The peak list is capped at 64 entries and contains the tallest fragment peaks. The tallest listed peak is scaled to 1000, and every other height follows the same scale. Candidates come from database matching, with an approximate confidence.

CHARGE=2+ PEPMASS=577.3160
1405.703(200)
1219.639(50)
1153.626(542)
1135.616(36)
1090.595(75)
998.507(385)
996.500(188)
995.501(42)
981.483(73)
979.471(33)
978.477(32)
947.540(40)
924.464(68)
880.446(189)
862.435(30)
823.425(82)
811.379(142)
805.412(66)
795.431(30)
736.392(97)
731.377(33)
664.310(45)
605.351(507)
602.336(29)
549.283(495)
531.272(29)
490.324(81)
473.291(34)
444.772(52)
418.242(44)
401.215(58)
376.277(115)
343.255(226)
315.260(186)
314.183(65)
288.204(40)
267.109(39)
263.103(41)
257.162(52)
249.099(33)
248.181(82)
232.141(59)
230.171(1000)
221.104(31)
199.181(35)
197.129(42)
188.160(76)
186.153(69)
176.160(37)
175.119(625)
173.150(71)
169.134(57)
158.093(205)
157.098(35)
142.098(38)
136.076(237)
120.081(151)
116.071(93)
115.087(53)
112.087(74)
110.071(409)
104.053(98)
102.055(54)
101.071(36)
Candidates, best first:
* [TMT6plex]-LFDMSGVR, 0.99
Modifications: a TMT 6/10/11-plex tag on the N-terminus
Elemental formula: C48[13C]4H85N12[15N]O14S
Theoretical neutral mass: 1152.6164 Da
Mass error: +0.9 ppm
Matched intensity: 63%
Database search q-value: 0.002
Protein: WD repeat-containing protein 37 (WDR37, Q9Y2I8)
Residues: 434-441
Taxon: Homo sapiens
Neutral mass: 1152.617 Da
Ion assignments:
230.17 cleaved tag
175.12 y1
1153.63 parent
605.35 b3
549.28 y5
343.26 b1
158.09 y1-NH3
880.45 b6
315.26 a1
120.08 immonium F
811.38 y7
104.05 immonium M
736.39 b4
823.43 b5
490.32 b2
112.09 immonium R-NH3
805.41 b5-H2O
314.18 y3-NH3
401.22 y4-NH3
257.16 y2-NH3
664.31 y6
418.24 y4
263.10 FD internal
157.10 GV internal
862.44 b6-H2O
795.43 a5
531.27 y5-H2O

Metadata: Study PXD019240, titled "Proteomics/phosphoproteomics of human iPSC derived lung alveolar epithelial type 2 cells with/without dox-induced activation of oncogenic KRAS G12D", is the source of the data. Source species: Homo sapiens. enzyme=trypsin. Acquired on Q Exactive HF-X. Note that fragments of known charge are reported as if singly charged.